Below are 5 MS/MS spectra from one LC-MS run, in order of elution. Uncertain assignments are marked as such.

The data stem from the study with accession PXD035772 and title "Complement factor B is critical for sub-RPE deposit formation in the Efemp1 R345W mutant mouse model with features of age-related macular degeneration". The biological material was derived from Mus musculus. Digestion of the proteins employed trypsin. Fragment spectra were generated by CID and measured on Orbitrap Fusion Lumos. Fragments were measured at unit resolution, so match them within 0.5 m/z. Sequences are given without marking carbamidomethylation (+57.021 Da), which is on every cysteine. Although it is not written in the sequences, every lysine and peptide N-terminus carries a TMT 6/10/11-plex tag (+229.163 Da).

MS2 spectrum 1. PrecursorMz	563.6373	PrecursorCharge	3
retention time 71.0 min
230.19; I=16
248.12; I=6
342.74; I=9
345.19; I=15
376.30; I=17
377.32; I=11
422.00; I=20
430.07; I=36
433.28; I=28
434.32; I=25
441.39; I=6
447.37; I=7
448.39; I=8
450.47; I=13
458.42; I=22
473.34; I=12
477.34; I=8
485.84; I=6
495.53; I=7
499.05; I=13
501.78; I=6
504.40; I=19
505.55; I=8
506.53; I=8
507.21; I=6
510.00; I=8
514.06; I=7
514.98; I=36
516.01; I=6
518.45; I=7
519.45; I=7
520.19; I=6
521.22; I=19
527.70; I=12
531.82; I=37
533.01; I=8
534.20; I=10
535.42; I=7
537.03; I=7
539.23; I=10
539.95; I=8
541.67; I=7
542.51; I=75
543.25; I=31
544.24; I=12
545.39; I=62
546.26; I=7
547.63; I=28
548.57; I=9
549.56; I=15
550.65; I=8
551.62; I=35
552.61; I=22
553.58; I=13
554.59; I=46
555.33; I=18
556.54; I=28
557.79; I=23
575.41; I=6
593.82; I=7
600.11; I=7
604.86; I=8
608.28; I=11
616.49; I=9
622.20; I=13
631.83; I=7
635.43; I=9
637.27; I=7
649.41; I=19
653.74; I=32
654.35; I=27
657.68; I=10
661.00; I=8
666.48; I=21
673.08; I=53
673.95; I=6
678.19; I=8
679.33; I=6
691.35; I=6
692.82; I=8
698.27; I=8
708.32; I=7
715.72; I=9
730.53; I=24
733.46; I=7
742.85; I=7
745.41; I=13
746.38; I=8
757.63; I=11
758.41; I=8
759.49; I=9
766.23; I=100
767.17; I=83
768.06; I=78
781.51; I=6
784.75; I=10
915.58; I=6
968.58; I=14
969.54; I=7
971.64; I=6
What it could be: unassigned

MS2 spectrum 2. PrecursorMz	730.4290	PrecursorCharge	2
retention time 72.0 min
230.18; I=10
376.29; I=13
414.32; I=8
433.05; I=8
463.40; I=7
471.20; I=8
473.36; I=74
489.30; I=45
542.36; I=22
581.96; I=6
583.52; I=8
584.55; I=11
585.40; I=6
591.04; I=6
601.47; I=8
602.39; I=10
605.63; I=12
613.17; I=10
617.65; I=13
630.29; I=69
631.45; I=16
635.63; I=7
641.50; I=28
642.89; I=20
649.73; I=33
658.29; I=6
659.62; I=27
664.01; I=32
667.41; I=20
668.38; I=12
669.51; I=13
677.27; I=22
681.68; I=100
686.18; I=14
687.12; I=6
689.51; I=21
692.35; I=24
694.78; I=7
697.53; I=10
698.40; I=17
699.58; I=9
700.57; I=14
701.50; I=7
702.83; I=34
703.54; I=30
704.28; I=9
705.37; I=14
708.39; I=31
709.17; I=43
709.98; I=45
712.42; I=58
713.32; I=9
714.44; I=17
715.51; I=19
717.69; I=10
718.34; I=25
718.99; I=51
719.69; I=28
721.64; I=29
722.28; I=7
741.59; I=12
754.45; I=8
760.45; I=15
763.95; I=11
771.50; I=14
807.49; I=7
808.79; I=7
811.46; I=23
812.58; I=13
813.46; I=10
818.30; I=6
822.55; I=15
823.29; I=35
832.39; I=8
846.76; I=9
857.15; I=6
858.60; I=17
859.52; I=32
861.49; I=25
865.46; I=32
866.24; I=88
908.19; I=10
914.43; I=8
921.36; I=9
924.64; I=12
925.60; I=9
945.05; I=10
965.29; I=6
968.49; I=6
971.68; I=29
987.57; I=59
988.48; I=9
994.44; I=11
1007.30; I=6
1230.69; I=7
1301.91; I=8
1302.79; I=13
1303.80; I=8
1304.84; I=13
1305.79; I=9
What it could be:
* SGDISAVQPK (0.95)
PTMs: only the fixed ones
Calculated monoisotopic mass: 1458.8448 Da
Error: -0.9 ppm
Peak labels: y1 at 376.29; y2 at 473.36; y3 at 601.47; y4 at 700.57; y5 at 771.50; y6 at 858.60; y7 at 971.68; b3 at 489.30; b4 at 602.39; b5 at 689.51; b6 at 760.45; b7 at 859.52; b8 at 987.57; y3-H2O at 583.52; b3-H2O at 471.20; parent-H2O++ at 721.64; y4 isotope at 701.50; b8 isotope at 988.48

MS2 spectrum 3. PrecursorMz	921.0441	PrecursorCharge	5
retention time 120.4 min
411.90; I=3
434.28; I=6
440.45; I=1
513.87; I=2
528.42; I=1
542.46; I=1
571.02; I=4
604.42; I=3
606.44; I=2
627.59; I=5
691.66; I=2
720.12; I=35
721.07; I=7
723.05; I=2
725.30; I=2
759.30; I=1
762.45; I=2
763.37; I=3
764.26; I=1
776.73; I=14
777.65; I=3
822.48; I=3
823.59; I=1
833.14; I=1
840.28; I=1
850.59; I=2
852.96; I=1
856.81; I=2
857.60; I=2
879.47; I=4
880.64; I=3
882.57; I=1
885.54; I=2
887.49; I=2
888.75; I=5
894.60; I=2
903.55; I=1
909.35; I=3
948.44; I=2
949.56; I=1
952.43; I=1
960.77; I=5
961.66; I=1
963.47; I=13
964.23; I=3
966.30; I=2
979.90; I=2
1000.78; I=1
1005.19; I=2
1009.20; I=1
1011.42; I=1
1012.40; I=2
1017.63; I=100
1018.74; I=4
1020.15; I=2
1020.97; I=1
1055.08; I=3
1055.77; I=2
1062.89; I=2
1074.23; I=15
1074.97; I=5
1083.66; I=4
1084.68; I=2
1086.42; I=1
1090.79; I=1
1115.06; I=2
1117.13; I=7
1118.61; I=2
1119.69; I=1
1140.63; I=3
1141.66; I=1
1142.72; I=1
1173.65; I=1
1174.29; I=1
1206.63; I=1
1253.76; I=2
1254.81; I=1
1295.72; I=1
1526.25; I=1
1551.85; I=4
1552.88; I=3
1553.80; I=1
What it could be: none found

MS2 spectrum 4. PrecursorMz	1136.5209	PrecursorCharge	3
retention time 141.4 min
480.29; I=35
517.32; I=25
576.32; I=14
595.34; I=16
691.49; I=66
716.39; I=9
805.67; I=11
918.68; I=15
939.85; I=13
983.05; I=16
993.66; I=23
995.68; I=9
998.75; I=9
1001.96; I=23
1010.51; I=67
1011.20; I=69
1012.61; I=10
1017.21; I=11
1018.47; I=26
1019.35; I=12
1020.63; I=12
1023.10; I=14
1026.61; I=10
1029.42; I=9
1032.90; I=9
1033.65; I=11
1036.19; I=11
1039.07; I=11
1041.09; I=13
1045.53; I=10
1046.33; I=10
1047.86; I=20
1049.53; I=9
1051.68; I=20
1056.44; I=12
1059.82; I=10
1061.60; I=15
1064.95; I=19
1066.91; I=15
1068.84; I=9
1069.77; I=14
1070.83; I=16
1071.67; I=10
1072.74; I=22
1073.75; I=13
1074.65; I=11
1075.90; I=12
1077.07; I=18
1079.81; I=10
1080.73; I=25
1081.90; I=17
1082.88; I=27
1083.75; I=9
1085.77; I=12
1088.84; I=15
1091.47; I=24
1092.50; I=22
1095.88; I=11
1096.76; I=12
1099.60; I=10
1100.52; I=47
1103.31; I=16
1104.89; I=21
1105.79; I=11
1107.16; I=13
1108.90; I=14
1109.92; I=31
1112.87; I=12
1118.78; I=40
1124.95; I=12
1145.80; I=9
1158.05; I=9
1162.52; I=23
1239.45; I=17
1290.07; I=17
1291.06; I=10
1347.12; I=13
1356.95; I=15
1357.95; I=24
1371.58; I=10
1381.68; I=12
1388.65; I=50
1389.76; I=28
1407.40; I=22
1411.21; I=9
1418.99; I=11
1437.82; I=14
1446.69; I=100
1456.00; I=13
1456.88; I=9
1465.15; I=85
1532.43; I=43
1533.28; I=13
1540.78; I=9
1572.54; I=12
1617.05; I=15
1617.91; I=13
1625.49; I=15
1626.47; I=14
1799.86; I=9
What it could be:
* DGDAQNTCAPEPSPEIDTETAIRDDFASR (0.99)
PTMs: only the fixed ones
Calculated monoisotopic mass: 3406.5422 Da
Error: -0.4 ppm
Peak labels: y4 at 480.29; y5 at 595.34; y10++ at 576.32; y12 at 1381.68; y12++ at 691.49; y14++ at 805.67; y16++ at 918.68; y18++ at 1010.51; y23++ at 1290.07; y28++ at 1532.43; b3 at 517.32; b5 at 716.39; b8 at 1091.47; b9 at 1162.52; b11 at 1388.65; b18++ at 1064.95; b24++ at 1407.40; b25++ at 1465.15; b11-NH3 at 1371.58; b11 isotope at 1389.76

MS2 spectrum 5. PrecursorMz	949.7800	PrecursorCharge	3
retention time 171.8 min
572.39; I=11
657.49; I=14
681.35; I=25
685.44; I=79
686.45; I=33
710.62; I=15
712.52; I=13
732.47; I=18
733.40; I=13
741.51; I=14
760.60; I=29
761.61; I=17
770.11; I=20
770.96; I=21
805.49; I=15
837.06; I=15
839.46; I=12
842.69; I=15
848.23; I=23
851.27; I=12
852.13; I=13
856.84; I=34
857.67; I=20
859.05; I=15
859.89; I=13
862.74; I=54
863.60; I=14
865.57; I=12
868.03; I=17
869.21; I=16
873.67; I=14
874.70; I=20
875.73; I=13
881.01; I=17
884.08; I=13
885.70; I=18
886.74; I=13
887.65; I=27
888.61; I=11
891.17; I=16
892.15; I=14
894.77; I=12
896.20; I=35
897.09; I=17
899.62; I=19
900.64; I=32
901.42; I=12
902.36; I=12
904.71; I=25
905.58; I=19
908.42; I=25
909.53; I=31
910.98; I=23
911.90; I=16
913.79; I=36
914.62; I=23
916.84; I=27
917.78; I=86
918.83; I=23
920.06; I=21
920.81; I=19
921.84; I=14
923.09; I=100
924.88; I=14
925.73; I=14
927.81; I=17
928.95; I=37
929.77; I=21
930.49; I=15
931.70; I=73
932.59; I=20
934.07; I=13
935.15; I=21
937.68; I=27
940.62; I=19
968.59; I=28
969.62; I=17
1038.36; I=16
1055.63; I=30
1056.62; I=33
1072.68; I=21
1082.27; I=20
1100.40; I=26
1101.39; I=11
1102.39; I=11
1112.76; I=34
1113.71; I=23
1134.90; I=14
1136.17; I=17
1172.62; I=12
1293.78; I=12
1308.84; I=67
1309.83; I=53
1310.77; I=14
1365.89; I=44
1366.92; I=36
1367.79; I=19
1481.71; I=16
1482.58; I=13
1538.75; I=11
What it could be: unknown